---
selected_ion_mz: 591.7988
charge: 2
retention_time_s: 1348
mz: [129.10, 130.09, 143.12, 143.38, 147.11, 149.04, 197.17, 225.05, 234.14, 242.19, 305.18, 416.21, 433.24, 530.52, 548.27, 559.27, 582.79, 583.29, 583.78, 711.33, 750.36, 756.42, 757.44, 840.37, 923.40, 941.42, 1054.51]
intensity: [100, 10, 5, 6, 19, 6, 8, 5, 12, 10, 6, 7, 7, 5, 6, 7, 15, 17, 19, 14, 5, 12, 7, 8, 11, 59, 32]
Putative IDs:
1. KLTEYDQASK: 0.99
Mods: none; Theoretical neutral mass: 1181.5928 Da; Explained intensity: 81%; Bond coverage: 9 of 9; Precursor neutral mass: 1181.583 Da; Order taken from the database: none
Interpreted peaks:
ion	m/z
y1-H2O	129.10
y1-NH3	130.09
y1	147.11
y2	234.14
b2	242.19
y3	305.18
y4-NH3	416.21
y4	433.24
y5	548.27
p-H2O++	582.79
p-NH3++	583.29
y6	711.33
b6	750.36
y7	840.37
y8-H2O	923.40
y8	941.42
y9	1054.51

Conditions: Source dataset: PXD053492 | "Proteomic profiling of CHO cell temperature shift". The sample was sourced from Cricetulus griseus. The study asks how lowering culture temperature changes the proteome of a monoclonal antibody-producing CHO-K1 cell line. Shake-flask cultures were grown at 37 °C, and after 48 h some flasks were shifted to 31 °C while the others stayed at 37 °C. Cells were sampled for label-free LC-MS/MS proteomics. Experimental condition: strain: CHO-K1 (monoclonal antibody producing); material: cells; medium: SFM-II; treatment: temperature shift to 31 °C. The protease here was trypsin. Recorded with HCD fragmentation (instrument: Orbitrap Eclipse).